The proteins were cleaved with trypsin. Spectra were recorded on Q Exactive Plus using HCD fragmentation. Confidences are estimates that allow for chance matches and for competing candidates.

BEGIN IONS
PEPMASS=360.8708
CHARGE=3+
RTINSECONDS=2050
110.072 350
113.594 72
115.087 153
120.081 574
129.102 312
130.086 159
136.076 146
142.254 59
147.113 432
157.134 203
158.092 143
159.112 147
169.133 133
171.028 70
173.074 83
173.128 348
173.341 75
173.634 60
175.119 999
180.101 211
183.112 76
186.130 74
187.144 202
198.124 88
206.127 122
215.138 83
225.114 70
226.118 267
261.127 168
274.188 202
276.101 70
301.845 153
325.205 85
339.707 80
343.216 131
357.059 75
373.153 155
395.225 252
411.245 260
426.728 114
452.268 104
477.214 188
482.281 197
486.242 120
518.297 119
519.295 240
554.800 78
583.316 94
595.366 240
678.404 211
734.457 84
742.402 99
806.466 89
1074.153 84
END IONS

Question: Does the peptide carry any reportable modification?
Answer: Yes, it has oxidation on M4.

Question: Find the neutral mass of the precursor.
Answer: From (m/z − 1.00728) × 3 we get 1079.591 Da.

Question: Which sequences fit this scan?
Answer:
1. LPQM[Oxidation]LAHVR (prob. 99%)

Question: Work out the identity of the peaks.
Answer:
175.119	y_1
110.072	imm H
411.245	y_3
595.366	y_5
678.404	y_6-CH4SO
274.188	y_2
482.281	y_4
373.153	PQM[Oxidation] internal
158.092	y_1-NH3
206.127	y_3++
486.242	b_4
742.402	y_6
806.466	y_7-CH4SO

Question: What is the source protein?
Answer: E3 ubiquitin-protein ligase LRSAM1 (LRSAM1, Q6UWE0), residues 165 to 173.